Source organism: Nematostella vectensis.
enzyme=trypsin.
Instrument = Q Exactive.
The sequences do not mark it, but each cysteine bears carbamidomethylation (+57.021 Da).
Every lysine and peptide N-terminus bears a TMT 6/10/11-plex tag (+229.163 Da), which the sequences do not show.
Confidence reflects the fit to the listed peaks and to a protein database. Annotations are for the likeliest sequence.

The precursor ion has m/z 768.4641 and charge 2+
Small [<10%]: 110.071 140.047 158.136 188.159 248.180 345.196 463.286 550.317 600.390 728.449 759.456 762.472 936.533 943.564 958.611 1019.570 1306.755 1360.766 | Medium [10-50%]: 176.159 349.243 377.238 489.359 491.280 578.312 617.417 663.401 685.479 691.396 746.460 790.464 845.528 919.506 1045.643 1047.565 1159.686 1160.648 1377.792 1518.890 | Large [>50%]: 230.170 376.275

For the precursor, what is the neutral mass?
Multiplying (m/z − 1.00728) by 2 gives a neutral mass of 1534.914 Da.

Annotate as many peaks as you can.
376.275 -> y1, 489.359 -> y2, 617.417 -> y3, 746.460 -> y4, 845.528 -> y5, 958.611 -> y6, 1045.643 -> y7, 1159.686 -> y8, 377.238 -> b1, 491.280 -> b2, 578.312 -> b3, 691.396 -> b4, 790.464 -> b5, 919.506 -> b6, 1047.565 -> b7, 1160.648 -> b8, 600.390 -> y3-NH3, 728.449 -> y4-H2O, 349.243 -> a1, 463.286 -> a2, 550.317 -> a3, 663.401 -> a4, 762.472 -> a5, 1019.570 -> a7, 759.456 -> precursor-H2O^2, 230.170 -> cleaved tag

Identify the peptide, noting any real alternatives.
  FNSLVEQIK (prob. 0.99)

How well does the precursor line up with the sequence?
We calculate m/z 768.4635, so the error is +0.8 ppm.

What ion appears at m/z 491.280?
m/z 491.280, ion b2, the first 2 residues (FN), charge 1+.